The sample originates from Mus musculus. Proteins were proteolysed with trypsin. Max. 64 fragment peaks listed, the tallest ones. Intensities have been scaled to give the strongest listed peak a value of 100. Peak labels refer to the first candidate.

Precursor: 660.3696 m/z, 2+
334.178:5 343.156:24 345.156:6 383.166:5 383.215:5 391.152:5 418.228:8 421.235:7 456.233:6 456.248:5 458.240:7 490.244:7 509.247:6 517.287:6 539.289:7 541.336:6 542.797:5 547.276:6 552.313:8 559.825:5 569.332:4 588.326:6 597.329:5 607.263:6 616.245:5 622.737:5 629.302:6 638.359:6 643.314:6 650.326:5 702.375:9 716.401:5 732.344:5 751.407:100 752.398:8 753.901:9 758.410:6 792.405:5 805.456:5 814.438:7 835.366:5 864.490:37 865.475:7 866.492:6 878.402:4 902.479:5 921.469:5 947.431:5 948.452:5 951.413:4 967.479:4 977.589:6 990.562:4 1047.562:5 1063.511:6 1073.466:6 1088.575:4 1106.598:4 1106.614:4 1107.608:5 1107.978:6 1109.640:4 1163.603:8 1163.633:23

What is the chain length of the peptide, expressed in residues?
12 residues long.

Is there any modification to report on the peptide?
Yes, list carbamidomethylation on the N-terminus.

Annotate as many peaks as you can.
343.16,b3
418.23,y4
456.25,b4
541.34,a5
569.33,b5
751.41,y7
864.49,y8
977.59,y9
1106.61,y10
1107.61,y10 M+1
1163.63,y11

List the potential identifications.
[Carbamidomethyl]-VGELLPHVSSPK
Confidence: probable

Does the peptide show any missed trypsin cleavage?
None were missed.

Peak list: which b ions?
b3, b4 and b5.

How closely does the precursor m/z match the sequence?
The theoretical m/z is 660.3695, which gives an error of +0.1 ppm.